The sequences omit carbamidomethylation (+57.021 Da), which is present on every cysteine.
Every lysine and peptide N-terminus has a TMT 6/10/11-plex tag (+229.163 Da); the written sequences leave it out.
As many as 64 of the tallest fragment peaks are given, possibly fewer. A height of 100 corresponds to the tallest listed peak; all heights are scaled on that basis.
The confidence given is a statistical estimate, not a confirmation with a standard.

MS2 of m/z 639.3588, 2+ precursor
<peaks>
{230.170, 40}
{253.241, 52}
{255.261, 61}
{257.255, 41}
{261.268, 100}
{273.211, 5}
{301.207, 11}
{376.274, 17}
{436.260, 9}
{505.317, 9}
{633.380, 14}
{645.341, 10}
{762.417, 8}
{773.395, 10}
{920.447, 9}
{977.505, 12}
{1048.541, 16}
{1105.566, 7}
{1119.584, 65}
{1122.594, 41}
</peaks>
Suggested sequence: ASQEQEK (99%)
Elemental formula: C48[13C]8H94N12[15N]2O19; Theoretical neutral mass: 1276.7029 Da; Precursor error: +0.1 ppm; Intensity explained: 26%; Cleavages seen: 5 of 6; Protein: eIF4G (A0A140D2S1); Location: 1254-1260; Organism: Mytilus galloprovincialis; Stretches of unproven order: S2-Q3
Marked peaks: tag ion = 230.170, y1 = 376.274, y3 = 633.380, y6 = 977.505, b1 = 301.207, b5 = 773.395, b4 = 645.341, y2 = 505.317, y4 = 762.417, a1 = 273.211

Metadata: Sample origin: Mytilus galloprovincialis. Proteins were digested with trypsin. What were the spectra measured on? LTQ Orbitrap Elite.